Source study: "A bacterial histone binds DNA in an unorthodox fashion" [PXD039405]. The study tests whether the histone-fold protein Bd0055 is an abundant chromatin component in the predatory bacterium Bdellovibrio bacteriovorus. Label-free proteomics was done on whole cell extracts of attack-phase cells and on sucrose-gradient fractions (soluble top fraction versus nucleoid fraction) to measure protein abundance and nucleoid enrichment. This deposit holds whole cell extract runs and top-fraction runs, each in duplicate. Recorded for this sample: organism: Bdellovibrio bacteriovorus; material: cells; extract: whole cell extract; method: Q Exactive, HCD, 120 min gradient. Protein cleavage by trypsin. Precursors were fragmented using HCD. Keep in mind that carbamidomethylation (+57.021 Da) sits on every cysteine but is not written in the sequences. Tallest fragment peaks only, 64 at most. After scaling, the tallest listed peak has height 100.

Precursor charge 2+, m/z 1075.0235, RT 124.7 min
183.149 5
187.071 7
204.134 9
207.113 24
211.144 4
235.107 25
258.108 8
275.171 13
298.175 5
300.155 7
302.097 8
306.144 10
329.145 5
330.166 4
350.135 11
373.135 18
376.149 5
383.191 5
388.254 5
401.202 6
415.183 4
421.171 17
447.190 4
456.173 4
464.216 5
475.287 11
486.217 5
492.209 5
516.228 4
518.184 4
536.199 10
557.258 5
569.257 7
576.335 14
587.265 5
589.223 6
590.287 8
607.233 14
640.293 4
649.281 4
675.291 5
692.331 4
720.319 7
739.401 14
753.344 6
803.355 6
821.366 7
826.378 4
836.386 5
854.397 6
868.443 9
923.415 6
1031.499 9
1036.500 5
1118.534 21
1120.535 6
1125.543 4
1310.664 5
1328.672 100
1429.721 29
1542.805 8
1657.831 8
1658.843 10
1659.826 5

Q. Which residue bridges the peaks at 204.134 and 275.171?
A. With a residue mass of 71.037, alanine (A) matches the gap of 71.037.

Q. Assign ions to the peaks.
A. y2 +GK 204.13; y3 +A 275.17; y4 +L 388.25; y5 +S 475.29; y6 +T 576.34; y7 +Y 739.40; y8 +E 868.44; y12 1328.67; y13 +T 1429.72; y14 +L 1542.81; y15 +D 1657.83; b2 +AY 235.11; b3 +A 306.14; b4 +D 421.17; b5 +A 492.21; b6 +D 607.23; b7 +L 720.32; b8 +T 821.37; b10 +PI 1031.50; b11 +S 1118.53; y12-H2O 1310.66; b6-H2O 589.22; b8-H2O 803.36; a2 207.11; a5 464.22; PI-CO internal 183.15; AD internal 187.07; PI internal 211.14; ADA internal 258.11; PIS internal 298.18; ADL internal 300.16; DAD internal 302.10; DLT internal 330.17; YAD internal 350.14; ADAD internal 373.14; ADLT internal 401.20; DADL internal 415.18; YEY internal 456.17; PISYEY internal 753.34; y15 iso1 1658.84

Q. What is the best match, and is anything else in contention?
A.
  AYADADLTPISYEYTSLAGK: 99%

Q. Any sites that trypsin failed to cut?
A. Zero.